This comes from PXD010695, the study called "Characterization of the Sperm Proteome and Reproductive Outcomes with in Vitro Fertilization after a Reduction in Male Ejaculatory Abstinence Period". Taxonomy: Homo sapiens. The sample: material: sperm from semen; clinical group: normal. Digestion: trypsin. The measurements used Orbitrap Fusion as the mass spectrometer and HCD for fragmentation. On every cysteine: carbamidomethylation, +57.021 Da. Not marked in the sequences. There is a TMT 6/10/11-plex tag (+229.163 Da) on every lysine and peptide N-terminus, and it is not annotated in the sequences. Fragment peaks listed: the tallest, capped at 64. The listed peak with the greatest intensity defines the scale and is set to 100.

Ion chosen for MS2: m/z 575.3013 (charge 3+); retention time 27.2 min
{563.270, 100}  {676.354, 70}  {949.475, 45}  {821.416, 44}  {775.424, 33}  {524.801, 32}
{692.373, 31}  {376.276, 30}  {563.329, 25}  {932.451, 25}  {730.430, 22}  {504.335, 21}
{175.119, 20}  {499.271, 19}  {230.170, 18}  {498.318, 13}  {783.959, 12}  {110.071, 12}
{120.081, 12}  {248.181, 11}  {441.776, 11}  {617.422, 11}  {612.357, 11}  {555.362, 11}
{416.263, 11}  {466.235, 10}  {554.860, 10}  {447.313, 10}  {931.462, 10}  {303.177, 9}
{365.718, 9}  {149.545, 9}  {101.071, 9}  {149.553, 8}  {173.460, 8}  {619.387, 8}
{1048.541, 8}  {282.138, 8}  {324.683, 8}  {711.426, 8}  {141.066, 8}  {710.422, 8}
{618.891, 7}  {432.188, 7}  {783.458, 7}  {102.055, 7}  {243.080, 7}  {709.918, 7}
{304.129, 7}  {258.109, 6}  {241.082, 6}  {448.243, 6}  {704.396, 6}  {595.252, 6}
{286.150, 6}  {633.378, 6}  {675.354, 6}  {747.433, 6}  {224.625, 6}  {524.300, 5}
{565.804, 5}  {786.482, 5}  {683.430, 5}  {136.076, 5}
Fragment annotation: 175.12 (y1); 303.18 (y2); 416.26 (y3); 563.33 (y4); 692.37 (y5); 821.42 (y6); 949.48 (y7); 1048.54 (y8); 448.24 (b2); 563.27 (b3); 676.35 (b4); 775.42 (b5); 286.15 (y2-NH3); 931.46 (y7-H2O); 932.45 (y7-NH3); 466.24 (y7-H2O^2+); 499.27 (b3-CH4SO); 612.36 (b4-CH4SO); 711.43 (b5-CH4SO); 258.11 (internal QE); 101.07 (imm(Q)); 102.06 (imm(E)); 120.08 (imm(F)); 230.17 (whole tag)
Putative peptide: AM[+15.9949]DLVQEEFLQR
Certainty: very high, 99%
Monoisotopic mass: 1722.8814 Da
Mass error: +0.4 ppm
Bonds covered: 10 of 11
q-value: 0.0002
Species: Homo sapiens
Stretches of unproven order: A1-M2